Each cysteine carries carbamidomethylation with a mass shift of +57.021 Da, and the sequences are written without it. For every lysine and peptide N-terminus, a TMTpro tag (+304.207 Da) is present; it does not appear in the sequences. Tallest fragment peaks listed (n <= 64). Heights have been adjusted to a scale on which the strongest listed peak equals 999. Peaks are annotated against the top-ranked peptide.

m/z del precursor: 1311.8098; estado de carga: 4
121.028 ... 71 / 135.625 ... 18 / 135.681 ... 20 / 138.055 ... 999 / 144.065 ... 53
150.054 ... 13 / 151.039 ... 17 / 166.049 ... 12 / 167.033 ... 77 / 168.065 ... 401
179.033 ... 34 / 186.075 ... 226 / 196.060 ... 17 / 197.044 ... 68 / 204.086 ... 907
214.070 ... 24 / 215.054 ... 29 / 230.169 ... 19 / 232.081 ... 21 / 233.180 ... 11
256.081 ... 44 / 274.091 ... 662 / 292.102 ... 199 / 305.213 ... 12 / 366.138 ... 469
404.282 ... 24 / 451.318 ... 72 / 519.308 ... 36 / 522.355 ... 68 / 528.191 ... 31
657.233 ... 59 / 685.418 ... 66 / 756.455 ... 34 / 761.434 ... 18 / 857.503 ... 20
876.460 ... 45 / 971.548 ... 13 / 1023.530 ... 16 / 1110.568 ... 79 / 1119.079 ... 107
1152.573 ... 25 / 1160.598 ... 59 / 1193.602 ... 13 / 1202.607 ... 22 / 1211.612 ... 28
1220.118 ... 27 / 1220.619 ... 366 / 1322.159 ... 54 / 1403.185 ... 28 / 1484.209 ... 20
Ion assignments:
451.318 y(1) +K
522.355 y(2) +A
685.418 y(3) +Y
756.455 y(4) +A
857.503 y(5) +T
971.548 y(6) +N
404.282 b(1) +V
519.308 b(2) +D
761.434 b(4) +LE
876.460 b(5) +D
1023.530 b(6) +F
1152.573 b(7) +E
138.055 ox HexNAc fragment
144.065 ox HexNAc fragment
168.065 ox HexNAc-2H2O
186.075 ox HexNAc-H2O
204.086 ox HexNAc
274.091 ox NeuAc-H2O
292.102 ox NeuAc
366.138 ox HexHexNAc
528.191 ox Hex2HexNAc
657.233 ox HexHexNAcNeuAc
1119.079 Y0 2+
1220.619 Y1 2+
1322.159 Y2 2+
1403.185 Y3 2+
1484.209 Y4 2+
305.213 whole tag
Best hit: VDLEDFENNTAYAK with an N-glycan of about 3007 Da, composition not settled
Confidence: 90%

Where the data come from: Sample: Homo sapiens. The protease here was trypsin. For these measurements the instrument was Orbitrap Exploris 480 and fragmentation was done by HCD.